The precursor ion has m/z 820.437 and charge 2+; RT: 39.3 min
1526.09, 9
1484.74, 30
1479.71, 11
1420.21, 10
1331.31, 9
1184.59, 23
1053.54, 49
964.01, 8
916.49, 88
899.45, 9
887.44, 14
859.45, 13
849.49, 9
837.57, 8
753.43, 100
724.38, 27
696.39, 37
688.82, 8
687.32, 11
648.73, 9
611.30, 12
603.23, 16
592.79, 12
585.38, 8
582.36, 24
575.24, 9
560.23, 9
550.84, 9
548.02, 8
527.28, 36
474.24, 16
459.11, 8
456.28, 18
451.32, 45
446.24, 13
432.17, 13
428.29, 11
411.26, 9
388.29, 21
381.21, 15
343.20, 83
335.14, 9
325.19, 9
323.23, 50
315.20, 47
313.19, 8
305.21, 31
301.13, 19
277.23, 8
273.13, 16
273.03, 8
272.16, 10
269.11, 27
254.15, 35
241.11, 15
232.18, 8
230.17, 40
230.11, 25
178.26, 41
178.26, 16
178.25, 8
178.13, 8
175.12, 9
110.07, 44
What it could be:
1. LTGAIMHYGNMK(tmtpro): confident
Formula: C66[13C]7H119N17[15N]2O19S2
Monoisotopic mass: 1638.8547 Da
Bonds covered: 8 of 11
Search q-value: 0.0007
Protein: Myosin-6 (Myh6, Q02566)
Position in protein: 353-364
Species: Mus musculus
Measured neutral mass: 1638.859 Da
Order not shown by the fragments: L1-G3, G9-N10
Ions assigned: 451.32: y1, 582.36: y2, 753.43: y4, 916.49: y5, 1053.54: y6, 527.28: y6++, 1184.59: y7, 592.79: y7++, 272.16: b3, 343.20: b4, 456.28: b5, 724.38: b7, 887.44: b8, 254.15: b3-H2O, 325.19: b4-H2O, 315.20: a4, 428.29: a5, 696.39: a7, 859.45: a8, 230.11: internal TGA, 241.11: internal MH-CO, 269.11: internal MH, 273.13: internal HY-CO, 301.13: internal HY, 335.14: internal YGN, 432.17: internal MHY, 110.07: imm. H, 305.21: tag ion

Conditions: The origin of the sample is Mus musculus. Conditions of this sample: material: heart. The protease used was trypsin. Mass spectrometer: Orbitrap Fusion Lumos. Fragmentation method: HCD.